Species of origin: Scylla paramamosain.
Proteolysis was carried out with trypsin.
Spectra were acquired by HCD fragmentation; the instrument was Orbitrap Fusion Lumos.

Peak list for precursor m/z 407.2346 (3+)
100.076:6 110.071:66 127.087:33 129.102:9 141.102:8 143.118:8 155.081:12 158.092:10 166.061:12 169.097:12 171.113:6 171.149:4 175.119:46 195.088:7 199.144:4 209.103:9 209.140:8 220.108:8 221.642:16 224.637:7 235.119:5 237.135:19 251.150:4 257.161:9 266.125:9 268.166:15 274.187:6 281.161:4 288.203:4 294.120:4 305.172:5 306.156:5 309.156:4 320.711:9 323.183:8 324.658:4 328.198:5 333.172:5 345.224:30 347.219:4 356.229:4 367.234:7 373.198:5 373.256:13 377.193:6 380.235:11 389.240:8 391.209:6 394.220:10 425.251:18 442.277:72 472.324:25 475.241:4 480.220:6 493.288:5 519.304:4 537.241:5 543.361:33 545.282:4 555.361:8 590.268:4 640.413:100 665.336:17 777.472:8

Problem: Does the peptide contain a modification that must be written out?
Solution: Modifications to report: none.

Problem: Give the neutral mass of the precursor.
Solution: The m/z less the proton mass (1.00728), all multiplied by 3, is 1218.682 Da.

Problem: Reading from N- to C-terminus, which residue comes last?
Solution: R (arginine).

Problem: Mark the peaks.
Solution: {"110.071": "H immonium", "127.087": "internal-PG-28", "143.118": "internal-AV-28", "155.081": "internal-PG", "158.092": "y1-17", "169.097": "b2-17", "171.113": "internal-AV", "175.119": "y1", "195.088": "internal-GH", "209.103": "internal-HA", "221.642": "y4^2+", "266.125": "internal-GHA", "268.166": "internal-IPG", "288.203": "y2", "305.172": "b3-18", "306.156": "b3-17", "323.183": "b3", "324.658": "b7-17^2+", "328.198": "y3-17", "333.172": "b7^2+", "345.224": "y3", "377.193": "b4-17", "394.220": "b4", "425.251": "y4-17", "442.277": "y4", "493.288": "b5", "555.361": "y5", "665.336": "b7"}

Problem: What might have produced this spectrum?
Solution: KGHAVGDIPGIR
Estimated probability: 99%

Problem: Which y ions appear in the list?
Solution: y1, y2, y3, y4 and y5.